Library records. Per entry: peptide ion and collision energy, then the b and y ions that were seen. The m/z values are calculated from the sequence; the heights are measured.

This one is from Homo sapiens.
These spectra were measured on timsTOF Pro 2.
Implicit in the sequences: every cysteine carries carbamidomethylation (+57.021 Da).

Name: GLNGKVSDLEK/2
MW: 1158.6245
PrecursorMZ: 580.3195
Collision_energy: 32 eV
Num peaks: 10
389.239 100 y3
470.272 30 b5
591.298 19 y5
690.367 90 y6
771.400 22 b8
818.462 28 y7
875.483 18 y8
884.484 17 b9
989.526 18 y9
1013.526 17 b10

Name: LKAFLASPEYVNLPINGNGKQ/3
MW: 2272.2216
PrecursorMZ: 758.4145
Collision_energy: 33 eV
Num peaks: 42
242.186 7 b2
275.171 4 y2
313.223 2 b3
332.193 9 y3
414.222 20 y8(2+)
446.236 4 y4
460.292 10 b4
470.764 17 y9(2+)
479.274 8 b9(2+)
503.257 11 y5
527.786 5 y10(2+)
560.805 15 b10(2+)
573.376 11 b5
577.320 16 y11(2+)
610.340 10 b11(2+)
617.300 11 y6
644.413 11 b6
658.852 6 y12(2+)
667.361 41 b12(2+)
723.373 5 y13(2+)
723.903 23 b13(2+)
730.384 16 y7
731.445 12 b7
771.899 14 y14(2+)
772.430 9 b14(2+)
815.415 7 y15(2+)
827.437 100 y8
828.498 9 b8
828.972 6 b15(2+)
850.934 5 y16(2+)
907.476 9 y17(2+)
940.521 16 y9
957.540 25 b9
1000.036 6 b19(2+)
1054.564 13 y10
1064.083 9 b20(2+)
1120.604 7 b10
1153.632 6 y11
1219.672 8 b11
1316.696 9 y12
1333.715 3 b12
1446.799 7 b13

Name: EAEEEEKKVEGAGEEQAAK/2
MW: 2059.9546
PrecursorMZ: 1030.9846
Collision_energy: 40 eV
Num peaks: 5
732.352 81 y7
845.352 19 b7
860.411 100 y9
1072.516 79 b9
1088.522 44 y11

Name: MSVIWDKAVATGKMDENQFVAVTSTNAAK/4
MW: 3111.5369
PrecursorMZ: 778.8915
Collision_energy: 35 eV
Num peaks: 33
218.150 53 y2
318.148 31 b3
403.230 29 y4
431.232 22 b4
466.239 32 b8(2+)
481.269 23 y10(2+)
504.278 25 y5
515.773 32 b9(2+)
591.310 44 y6
617.312 15 b5
692.357 62 y7
694.374 13 b13(2+)
732.339 14 b6
759.894 28 b14(2+)
791.426 100 y8
817.407 23 b15(2+)
860.433 21 b7
862.463 63 y9
881.929 49 b16(2+)
927.457 25 y17(2+)
931.471 11 b8
938.950 34 b17(2+)
961.531 81 y10
1002.979 39 b18(2+)
1030.539 21 b9
1042.010 27 y20(2+)
1076.514 43 b19(2+)
1091.544 18 y21(2+)
1101.576 24 b10
1108.600 26 y11
1126.048 38 b20(2+)
1127.063 36 y22(2+)
1211.101 6 b22(2+)

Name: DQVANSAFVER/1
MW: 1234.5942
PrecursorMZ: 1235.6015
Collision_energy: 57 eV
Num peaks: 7
414.198 100 b4
550.298 36 y4
615.273 57 b6
621.336 36 y5
833.379 76 b8
893.448 31 y8
1120.575 42 y10

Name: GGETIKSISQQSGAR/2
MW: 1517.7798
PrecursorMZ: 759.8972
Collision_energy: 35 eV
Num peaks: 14
303.178 62 y3
345.140 28 b4
390.210 33 y4
458.225 43 b5
518.268 57 y5
586.320 67 b6
673.352 64 b7
733.359 92 y7
786.436 60 b8
846.443 76 y8
933.475 100 y9
1061.570 64 y10
1174.654 50 y11
1275.702 81 y12

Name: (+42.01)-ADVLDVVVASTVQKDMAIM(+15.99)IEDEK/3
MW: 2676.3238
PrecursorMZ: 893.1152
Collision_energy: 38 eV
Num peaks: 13
655.330 31 b6
669.818 17 y11(2+)
754.398 49 b7
892.959 66 b17(2+)
893.428 100 y7
924.504 59 b9
962.474 32 y17(2+)
964.466 41 y8
1011.536 8 b10
1012.008 63 y18(2+)
1061.542 34 y19(2+)
1095.506 38 y9
1119.056 38 y20(2+)